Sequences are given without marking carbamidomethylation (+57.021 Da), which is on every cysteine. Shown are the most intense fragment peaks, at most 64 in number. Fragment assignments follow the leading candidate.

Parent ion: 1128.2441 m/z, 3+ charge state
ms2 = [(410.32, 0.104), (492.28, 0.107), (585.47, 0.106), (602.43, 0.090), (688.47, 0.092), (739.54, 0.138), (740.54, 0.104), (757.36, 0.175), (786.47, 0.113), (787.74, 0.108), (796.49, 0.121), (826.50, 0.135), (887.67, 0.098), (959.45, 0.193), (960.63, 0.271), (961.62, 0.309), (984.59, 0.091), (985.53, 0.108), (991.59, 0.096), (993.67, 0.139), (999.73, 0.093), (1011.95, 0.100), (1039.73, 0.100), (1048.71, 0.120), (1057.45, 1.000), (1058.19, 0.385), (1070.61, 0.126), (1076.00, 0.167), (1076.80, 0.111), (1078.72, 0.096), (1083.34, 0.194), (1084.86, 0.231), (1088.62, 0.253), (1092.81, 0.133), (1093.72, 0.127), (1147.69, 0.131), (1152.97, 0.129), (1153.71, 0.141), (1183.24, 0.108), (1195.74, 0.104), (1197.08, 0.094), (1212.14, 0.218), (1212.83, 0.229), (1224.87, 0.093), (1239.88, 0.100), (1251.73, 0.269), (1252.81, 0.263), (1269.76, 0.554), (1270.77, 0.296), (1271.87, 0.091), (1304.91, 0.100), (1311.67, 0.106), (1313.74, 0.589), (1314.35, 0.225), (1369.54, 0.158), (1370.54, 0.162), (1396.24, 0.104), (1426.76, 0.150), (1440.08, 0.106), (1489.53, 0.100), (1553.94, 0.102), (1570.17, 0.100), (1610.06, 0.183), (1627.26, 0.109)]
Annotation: 1057.45: y20++, 1313.74: y24++, 1269.76: b11, 961.62: b18++, 1270.77: b11 isotope, 960.63: y9, 1251.73: b11-H2O, 1252.81: b11-H2O isotope, 1088.62: b10-H2O, 1212.14: b22++, 959.45: b9, 1610.06: b30-H2O++ or b15, 757.36: b7, 1370.54: y25++, 1426.76: y26++, 739.54: b7-H2O, 826.50: b8-H2O, 796.49: b15-H2O++, 585.47: y5-NH3, 887.67: y16++, 602.43: y5
Sequence: ATVVCLISDFYPGSVN(+0.98)VVWKADGSTINQNVK
Confidence: 0.35
Alternative assignments: ATVVCLISDFYPGSVNVVWKADGSTIN(+0.98)QNVK (confidence 0.15); ATVVCLISDFYPGSVNVVWKADGSTINQN(+0.98)VK (confidence 0.10); ATVVCLISDFYPGSVNVVWKADGSTINQNVK picked at isotope +1 (confidence 0.05)

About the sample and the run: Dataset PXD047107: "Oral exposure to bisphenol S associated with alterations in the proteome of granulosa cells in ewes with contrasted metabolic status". Organism(s): Ovis aries. Recorded for this sample: strain: Ile-de-France; material: granulosa cells from preovulatory follicles; fraction: gel band 3. Digestion: trypsin. Instrument used: LTQ Orbitrap Velos. Fragment tolerance: 0.5 m/z.